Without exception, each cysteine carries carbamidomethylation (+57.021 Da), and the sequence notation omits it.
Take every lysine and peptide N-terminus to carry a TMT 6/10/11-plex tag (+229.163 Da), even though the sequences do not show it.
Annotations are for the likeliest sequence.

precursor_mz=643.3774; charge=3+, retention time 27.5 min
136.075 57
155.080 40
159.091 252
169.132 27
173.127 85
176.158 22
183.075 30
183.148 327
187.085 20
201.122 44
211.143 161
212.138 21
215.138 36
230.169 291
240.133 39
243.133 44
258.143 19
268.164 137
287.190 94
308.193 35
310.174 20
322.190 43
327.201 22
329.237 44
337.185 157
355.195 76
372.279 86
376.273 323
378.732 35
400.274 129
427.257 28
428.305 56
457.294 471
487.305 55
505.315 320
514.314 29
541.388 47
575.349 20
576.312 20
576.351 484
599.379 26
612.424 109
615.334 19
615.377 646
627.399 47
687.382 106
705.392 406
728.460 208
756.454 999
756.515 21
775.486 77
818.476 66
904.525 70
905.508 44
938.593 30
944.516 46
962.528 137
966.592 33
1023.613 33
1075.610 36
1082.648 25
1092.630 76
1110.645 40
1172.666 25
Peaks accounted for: y1 at 376.273, y2 at 505.315, y3 at 576.351, y4 at 705.392, y5 at 818.476, y6 at 905.508, y7 at 962.528, y8 at 1075.610, y9 at 1172.666, b1 at 287.190, b2 at 400.274, b3 at 457.294, b5 at 756.454, b7 at 966.592, b8 at 1023.613, b9 at 1110.645, y2-H2O at 487.305, y4-H2O at 687.382, y7-H2O at 944.516, b9-H2O at 1092.630, a2 at 372.279, a5 at 728.460, a7 at 938.593, a9 at 1082.648, internal SL-CO at 173.127, internal LP-CO at 183.148, internal SL at 201.122, internal LP at 211.143, internal LE-CO at 215.138, internal LGS-H2O at 240.133, internal LE at 243.133, internal LGS at 258.143, internal PLG at 268.164, internal PLGS at 355.195, imm(W) at 159.091, tag ion at 230.169
Ranked matches:
#1 GIGWLPLGSLEAEK (very strong)
Modifications: only the fixed ones | Molecular formula: C84[13C]8H148N18[15N]2O24 | Monoisotopic mass: 1927.1184 Da | Error: -4.2 ppm | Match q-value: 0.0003 | Order taken from the database: W4-L5

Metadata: enzyme=trypsin. Method used for fragmentation: HCD.